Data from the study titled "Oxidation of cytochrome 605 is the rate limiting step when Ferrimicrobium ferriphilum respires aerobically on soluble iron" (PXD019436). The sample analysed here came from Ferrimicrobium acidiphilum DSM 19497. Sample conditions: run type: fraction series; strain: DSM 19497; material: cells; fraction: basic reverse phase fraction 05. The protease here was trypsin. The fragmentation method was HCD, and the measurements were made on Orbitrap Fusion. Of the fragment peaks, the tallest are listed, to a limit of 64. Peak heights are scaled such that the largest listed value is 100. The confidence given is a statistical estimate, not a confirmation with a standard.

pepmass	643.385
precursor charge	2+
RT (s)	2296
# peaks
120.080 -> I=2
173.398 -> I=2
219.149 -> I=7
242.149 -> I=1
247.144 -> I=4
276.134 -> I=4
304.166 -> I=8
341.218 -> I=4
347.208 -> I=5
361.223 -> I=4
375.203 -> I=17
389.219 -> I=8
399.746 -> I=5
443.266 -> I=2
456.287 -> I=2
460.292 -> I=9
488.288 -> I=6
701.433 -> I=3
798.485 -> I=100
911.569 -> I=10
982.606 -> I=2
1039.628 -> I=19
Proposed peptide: VFGAIPGSLIVGR
ID confidence: 90%
Next best: nothing close
Modifications: none
Elemental formula: C60H100N16O15
Calculated monoisotopic mass: 1284.7554 Da
Cleavages seen: 5 of 12
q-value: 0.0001
Taxon: Ferrimicrobium acidiphilum
Order taken from the database: V1-F2, G7-R13
Fragment annotation: immonium F at 120.080, a2 at 219.149, GAI internal at 242.149, b2 at 247.144, FGA internal at 276.134, b3 at 304.166, a4 at 347.208, b4 at 375.203, FGAI internal at 389.219, y8++ at 399.746, y9++ at 456.287, a5 at 460.292, b5 at 488.288, y7 at 701.433, y8 at 798.485, y9 at 911.569, y10 at 982.606, y11 at 1039.628